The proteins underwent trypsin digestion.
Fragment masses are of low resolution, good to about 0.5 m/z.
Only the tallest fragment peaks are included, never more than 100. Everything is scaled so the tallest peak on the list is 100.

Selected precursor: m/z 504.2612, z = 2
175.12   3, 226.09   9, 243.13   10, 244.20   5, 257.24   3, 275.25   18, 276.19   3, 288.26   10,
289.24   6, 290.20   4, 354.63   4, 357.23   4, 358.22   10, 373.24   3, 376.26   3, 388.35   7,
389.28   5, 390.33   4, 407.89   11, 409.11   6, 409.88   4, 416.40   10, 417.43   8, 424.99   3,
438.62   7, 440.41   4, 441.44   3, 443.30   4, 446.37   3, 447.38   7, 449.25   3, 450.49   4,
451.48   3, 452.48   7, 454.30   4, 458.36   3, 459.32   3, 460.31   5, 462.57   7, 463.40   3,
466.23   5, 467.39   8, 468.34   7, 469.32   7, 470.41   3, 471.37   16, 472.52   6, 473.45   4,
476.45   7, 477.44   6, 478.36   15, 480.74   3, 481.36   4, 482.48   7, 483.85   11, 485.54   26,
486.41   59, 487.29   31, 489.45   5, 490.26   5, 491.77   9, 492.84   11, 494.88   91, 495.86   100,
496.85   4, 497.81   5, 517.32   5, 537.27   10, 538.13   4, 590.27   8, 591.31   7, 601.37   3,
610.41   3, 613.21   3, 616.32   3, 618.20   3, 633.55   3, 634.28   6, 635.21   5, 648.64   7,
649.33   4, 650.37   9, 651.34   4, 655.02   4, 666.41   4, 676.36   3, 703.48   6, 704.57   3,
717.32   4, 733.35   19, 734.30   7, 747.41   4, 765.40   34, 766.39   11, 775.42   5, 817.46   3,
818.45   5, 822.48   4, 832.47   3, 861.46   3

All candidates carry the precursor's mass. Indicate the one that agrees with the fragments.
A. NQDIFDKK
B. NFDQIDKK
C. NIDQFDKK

A, which is NQDIFDKK. Count of matched b and y ions: 12 for A, 7 for B and 8 for C.

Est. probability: 99%
Fragment annotation: 275.25 y2, 537.27 y4, 650.37 y5, 765.40 y6, 243.13 b2, 358.22 b3, 471.37 b4, 733.35 b6, 861.46 b7, 257.24 y2-H2O, 373.24 y3-NH3, 747.41 y6-H2O, 226.09 b2-NH3, 590.27 a5, 494.88 parent-H2O^2, 472.52 b4 iso1, 538.13 y4 iso1, 651.34 y5 iso1, 734.30 b6 iso1, 766.39 y6 iso1